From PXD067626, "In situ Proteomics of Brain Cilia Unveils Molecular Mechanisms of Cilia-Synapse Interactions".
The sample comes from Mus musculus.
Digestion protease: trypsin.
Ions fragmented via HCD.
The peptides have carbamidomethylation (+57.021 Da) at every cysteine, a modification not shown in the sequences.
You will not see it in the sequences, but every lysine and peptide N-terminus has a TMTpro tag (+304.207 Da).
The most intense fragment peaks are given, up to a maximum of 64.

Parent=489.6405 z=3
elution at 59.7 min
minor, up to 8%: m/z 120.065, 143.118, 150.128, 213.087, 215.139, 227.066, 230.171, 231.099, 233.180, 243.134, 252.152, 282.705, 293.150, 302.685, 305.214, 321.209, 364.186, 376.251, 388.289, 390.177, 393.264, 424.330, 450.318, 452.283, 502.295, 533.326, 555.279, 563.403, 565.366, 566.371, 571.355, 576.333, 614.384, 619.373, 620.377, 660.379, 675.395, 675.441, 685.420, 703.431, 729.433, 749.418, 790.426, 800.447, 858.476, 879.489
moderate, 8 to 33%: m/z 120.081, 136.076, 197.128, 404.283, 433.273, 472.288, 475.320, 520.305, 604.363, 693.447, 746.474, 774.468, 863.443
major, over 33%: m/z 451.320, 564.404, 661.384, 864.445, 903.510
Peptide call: VAEGLELK
Probability: 99%
Calculated monoisotopic mass: 1465.9001 Da | Precursor mass error: -0.3 ppm | Matched intensity: 56% | Cleavages seen: 7 of 7 | From protein: Delta(14)-sterol reductase TM7SF2 (Tm7sf2, Q71KT5) | Protein positions: 84-91 | Observed mass: 1465.900 Da | Residues the ladder does not order: none
Fragment matches: y1 451.320; y2 564.404; y2 2+ 282.705; y3 693.447; b1 404.283; b2 475.320; b3 604.363; b4 661.384; b5 774.468; b6 903.510; y3-H2O 675.441; a5 746.474; int(LE-CO) 215.139; int(LE) 243.134; cleaved tag 305.214